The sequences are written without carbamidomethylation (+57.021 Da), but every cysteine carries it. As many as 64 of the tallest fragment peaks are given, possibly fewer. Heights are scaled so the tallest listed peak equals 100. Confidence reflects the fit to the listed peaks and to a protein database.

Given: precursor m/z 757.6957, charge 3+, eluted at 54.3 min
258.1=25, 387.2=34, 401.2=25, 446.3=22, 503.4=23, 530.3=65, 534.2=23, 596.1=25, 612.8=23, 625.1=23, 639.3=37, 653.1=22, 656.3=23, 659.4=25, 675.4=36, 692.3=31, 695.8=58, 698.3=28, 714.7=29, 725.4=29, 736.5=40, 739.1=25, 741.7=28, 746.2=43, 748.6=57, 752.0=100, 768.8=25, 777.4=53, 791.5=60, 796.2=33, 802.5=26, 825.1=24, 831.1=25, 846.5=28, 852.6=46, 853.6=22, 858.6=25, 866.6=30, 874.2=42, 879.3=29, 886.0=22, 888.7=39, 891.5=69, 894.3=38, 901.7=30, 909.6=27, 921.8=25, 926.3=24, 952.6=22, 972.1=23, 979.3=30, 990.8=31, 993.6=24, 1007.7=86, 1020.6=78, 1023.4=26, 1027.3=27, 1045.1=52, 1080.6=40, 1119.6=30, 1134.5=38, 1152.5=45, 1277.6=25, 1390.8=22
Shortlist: {"EKGDDFVMTEVENGGMLGSKK": "very strong, 99%"}
PTMs: none
Mass error: +4.1 ppm
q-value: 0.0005
Protein match: Pyruvate kinase (PKM, A0ABM5EXZ5)
Protein positions: 225-245
Marked peaks: y8 (777.4), y9 (891.5), y9++ (446.3), y10 (1020.6), y11 (1119.6), y12++ (625.1), y13++ (675.4), y17++ (921.8), y18++ (979.3), y18+++ (653.1), y19++ (1007.7), b2 (258.1), b6 (692.3), b7 (791.5), b9 (1023.4), b10 (1152.5), y4-H2O (401.2), b13-H2O++ (739.1), parent-H2O+++ (752.0)

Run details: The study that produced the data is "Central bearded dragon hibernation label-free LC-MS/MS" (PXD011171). The sample was obtained from Pogona vitticeps. Enzyme: trypsin. The peptides were measured on Orbitrap Fusion Lumos. Fragment tolerance: 0.5 m/z.